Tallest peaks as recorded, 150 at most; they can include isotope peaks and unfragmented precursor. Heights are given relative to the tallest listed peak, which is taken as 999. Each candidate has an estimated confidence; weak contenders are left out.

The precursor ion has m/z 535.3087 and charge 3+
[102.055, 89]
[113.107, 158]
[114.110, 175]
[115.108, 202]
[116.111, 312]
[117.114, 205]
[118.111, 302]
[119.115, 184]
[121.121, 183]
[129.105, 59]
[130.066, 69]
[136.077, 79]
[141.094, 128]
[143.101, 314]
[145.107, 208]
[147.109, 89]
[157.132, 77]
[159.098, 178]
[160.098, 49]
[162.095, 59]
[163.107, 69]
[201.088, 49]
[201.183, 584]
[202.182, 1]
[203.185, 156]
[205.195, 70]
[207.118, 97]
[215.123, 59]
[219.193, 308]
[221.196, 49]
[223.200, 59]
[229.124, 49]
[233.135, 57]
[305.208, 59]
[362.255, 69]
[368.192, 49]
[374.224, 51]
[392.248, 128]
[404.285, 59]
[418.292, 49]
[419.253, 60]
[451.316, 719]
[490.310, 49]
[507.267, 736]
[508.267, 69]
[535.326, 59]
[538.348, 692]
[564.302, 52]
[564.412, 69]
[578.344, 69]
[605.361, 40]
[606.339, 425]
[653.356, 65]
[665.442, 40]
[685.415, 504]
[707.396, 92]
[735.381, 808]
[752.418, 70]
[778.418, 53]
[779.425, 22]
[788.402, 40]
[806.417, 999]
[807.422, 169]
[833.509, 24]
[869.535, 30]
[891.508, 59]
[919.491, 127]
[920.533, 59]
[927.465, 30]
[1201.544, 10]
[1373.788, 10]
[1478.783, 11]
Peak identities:
mz,ion
102.055,immonium E
113.107,reporter ion
114.110,reporter ion
115.108,reporter ion
116.111,reporter ion
117.114,reporter ion
118.111,reporter ion
119.115,reporter ion
121.121,reporter ion
201.088,EA internal
451.316,y1
507.267,b2
508.267,b2 isotope
538.348,y2
578.344,a3
606.339,b3
685.415,y3
735.381,b4
778.418,a5
779.425,a5 isotope
788.402,b5-H2O
806.417,b5
807.422,b5 isotope
869.535,y5
Candidate: (itraq8)-SDVEAIFSK(itraq8), 99%
Calculated monoisotopic mass: 1602.9078 Da
Precursor error: -2.2 ppm
Explained intensity: 63%
Cleavages seen: 7 of 8
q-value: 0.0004

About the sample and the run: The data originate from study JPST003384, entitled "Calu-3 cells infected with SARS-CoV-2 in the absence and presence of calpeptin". Sampled organism(s): Homo sapiens. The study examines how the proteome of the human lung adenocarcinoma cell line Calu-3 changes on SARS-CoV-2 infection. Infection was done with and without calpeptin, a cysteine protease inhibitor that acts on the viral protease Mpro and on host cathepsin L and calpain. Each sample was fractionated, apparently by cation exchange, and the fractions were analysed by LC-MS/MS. Recorded for this sample: strain: Calu-3; material: cells. The peptides come from proteins digested with trypsin. Mass spectrometer used: TripleTOF 5600.